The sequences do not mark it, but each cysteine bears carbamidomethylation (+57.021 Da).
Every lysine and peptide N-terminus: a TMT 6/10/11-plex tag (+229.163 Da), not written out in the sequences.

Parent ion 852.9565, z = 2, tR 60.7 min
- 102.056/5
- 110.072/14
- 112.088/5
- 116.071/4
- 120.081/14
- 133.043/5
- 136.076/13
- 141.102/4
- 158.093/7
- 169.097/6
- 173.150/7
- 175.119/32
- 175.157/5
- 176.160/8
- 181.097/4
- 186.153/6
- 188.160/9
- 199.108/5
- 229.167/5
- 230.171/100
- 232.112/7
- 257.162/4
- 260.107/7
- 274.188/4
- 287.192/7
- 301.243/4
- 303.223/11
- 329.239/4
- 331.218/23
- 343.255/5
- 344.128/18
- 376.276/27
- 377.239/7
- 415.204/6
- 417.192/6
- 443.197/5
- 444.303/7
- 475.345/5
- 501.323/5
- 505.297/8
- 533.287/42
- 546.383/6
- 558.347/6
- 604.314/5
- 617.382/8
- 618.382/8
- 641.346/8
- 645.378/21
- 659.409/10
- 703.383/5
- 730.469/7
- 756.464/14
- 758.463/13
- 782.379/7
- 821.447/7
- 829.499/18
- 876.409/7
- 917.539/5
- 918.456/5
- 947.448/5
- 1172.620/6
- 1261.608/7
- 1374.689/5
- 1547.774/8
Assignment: TLGGSIAPMDVCVR (99%)
Modifications: only the fixed ones; Elemental formula: C69[13C]4H126N19[15N]O22S2; Theoretical neutral mass: 1703.8902 Da; Precursor mass error: +4.9 ppm; Intensity explained: 57%; Order not shown by the fragments: P8-D10, V11-C12
Labelled peaks:
- 102.056/5 [?]
- 110.072/14 [?]
- 112.088/5 [R-17 immonium]
- 116.071/4 [?]
- 120.081/14 [?]
- 133.043/5 [C(cam) immonium]
- 136.076/13 [?]
- 141.102/4 [?]
- 158.093/7 [y1-17]
- 169.097/6 [?]
- 173.150/7 [?]
- 175.119/32 [y1]
- 175.157/5 [?]
- 176.160/8 [?]
- 181.097/4 [?]
- 186.153/6 [?]
- 188.160/9 [?]
- 199.108/5 [?]
- 229.167/5 [?]
- 230.171/100 [cleaved tag]
- 232.112/7 [?]
- 257.162/4 [y2-17]
- 260.107/7 [?]
- 274.188/4 [y2]
- 287.192/7 [?]
- 301.243/4 [?]
- 303.223/11 [a1]
- 329.239/4 [?]
- 331.218/23 [b1]
- 343.255/5 [?]
- 344.128/18 [internal PMD]
- 376.276/27 [?]
- 377.239/7 [?]
- 415.204/6 [?]
- 417.192/6 [y3-17]
- 443.197/5 [internal PMDV]
- 444.303/7 [b2]
- 475.345/5 [?]
- 501.323/5 [b3]
- 505.297/8 [?]
- 533.287/42 [y4]
- 546.383/6 [?]
- 558.347/6 [b4]
- 604.314/5 [?]
- 617.382/8 [a5]
- 618.382/8 [?]
- 641.346/8 [?]
- 645.378/21 [b5]
- 659.409/10 [?]
- 703.383/5 [?]
- 730.469/7 [a6]
- 756.464/14 [?]
- 758.463/13 [b6]
- 782.379/7 [?]
- 821.447/7 [?]
- 829.499/18 [b7]
- 876.409/7 [y7]
- 917.539/5 [?]
- 918.456/5 [?]
- 947.448/5 [y8]
- 1172.620/6 [b10]
- 1261.608/7 [y12]
- 1374.689/5 [y13]
- 1547.774/8 [?]

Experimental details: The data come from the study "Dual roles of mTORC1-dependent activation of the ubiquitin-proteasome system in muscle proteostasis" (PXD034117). In terms of species, the sample is from Mus musculus. Sample conditions: material: skeletal muscle. Protein digestion was performed with trypsin. Measurements were performed with Q Exactive HF as the instrument.